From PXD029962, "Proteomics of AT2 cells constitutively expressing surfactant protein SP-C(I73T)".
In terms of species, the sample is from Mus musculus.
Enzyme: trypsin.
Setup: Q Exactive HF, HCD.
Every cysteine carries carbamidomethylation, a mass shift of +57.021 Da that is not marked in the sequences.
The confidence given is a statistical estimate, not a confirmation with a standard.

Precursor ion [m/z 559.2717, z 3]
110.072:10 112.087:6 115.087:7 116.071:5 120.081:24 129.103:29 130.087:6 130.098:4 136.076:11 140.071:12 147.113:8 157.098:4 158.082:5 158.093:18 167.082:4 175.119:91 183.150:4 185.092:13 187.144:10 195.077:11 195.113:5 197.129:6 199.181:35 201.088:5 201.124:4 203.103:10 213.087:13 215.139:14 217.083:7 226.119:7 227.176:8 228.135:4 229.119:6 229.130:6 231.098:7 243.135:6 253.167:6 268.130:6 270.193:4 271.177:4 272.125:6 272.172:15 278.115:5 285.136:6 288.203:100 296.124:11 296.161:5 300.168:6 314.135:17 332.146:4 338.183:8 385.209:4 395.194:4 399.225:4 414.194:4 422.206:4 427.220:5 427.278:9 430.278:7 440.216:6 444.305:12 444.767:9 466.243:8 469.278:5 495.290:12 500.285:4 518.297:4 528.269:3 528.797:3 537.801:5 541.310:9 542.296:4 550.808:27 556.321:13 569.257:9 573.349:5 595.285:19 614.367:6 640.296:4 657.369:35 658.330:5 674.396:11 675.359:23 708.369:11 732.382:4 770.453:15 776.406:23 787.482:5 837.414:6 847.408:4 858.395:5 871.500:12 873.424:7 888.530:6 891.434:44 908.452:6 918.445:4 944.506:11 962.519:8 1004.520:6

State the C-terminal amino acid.
Arginine, R.

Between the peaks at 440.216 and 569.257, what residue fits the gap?
Observed 129.041, residue mass 129.043, matched to glutamate (E).

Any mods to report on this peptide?
Yes, it is modified: cyclisation to pyroglutamate on the N-terminus.

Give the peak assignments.
175.119 (y1+), 338.183 (y2+), 466.243 (y3+), 595.285 (y4+), 708.369 (y5+), 837.414 (y6+), 908.452 (y7+), 440.216 (b4+), 569.257 (b5+), 285.136 (b5++), 640.296 (b6+), 158.093 (y1-NH3+), 891.434 (y7-NH3+), 422.206 (b4-H2O+), 112.087 (imm(R-NH3)), 136.076 (imm(Y))

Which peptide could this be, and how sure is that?
1. [Gln->pyro-Glu]-QAKEEAQAEIEQYR - 99%

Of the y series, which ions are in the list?
y1, y2, y3, y4, y5, y6 and y7.